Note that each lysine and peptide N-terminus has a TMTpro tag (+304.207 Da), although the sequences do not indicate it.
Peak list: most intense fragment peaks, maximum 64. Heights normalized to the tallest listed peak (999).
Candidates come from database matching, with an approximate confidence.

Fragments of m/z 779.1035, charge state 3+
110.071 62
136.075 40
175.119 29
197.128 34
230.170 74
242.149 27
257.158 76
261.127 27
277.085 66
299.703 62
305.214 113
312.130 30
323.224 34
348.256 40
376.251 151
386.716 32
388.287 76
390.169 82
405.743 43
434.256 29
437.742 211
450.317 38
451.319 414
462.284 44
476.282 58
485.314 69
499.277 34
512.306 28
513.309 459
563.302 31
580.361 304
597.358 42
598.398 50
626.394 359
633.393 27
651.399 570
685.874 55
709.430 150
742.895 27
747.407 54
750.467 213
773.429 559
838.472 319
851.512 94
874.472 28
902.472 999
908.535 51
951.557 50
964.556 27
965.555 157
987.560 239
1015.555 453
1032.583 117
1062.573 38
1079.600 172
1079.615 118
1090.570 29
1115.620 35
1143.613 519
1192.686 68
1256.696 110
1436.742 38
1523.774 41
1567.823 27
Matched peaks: 451.319 [y1], 580.361 [y2], 651.399 [y3], 750.467 [y4], 851.512 [y5], 908.535 [y6], 965.555 [y7], 1079.600 [y8], 1192.686 [y9], 376.251 [b1], 513.309 [b2], 257.158 [b2 2+], 626.394 [b3], 773.429 [b4], 902.472 [b5], 1015.555 [b6], 1143.613 [b7], 1256.696 [b8], 685.874 [b9 2+], 742.895 [b11 2+], 633.393 [y3-H2O], 1062.573 [y8-NH3], 709.430 [b4-CH4SO], 838.472 [b5-CH4SO], 951.557 [b6-CH4SO], 499.277 [b6-H2O 2+], 1079.615 [b7-CH4SO], 563.302 [b7-H2O 2+], 1567.823 [b12-H2O], 348.256 [a1], 485.314 [a2], 598.398 [a3], 874.472 [a5], 987.560 [a6], 1115.620 [a7], 242.149 [internal-IQ], 261.127 [internal-IM(ox)], 277.085 [internal-M(ox)E], 390.169 [internal-IM(ox)E], 110.071 [imm(H)], 305.214 [cleaved tag]
Sequence: AHIM(ox)EIQLNGGTVAEK
How sure: 99%
Mods: oxidation on M4
Elemental formula: C89[13C]14H173N23[15N]4O31S
Monoisotopic mass: 2334.2863 Da
Precursor error: +1.0 ppm
Intensity explained: 86%
Backbone bonds with an ion: 15 of 15
Organism: Mus musculus
Precursor neutral mass: 2334.289 Da
Residues the ladder does not order: none

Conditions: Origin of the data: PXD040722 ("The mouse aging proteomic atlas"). Taxon: Mus musculus. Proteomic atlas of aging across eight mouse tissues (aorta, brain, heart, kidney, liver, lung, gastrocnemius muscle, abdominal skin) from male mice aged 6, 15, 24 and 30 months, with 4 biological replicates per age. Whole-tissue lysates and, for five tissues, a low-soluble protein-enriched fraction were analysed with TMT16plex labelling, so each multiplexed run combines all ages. Digest: trypsin. The instrument in this experiment was Orbitrap Fusion Lumos.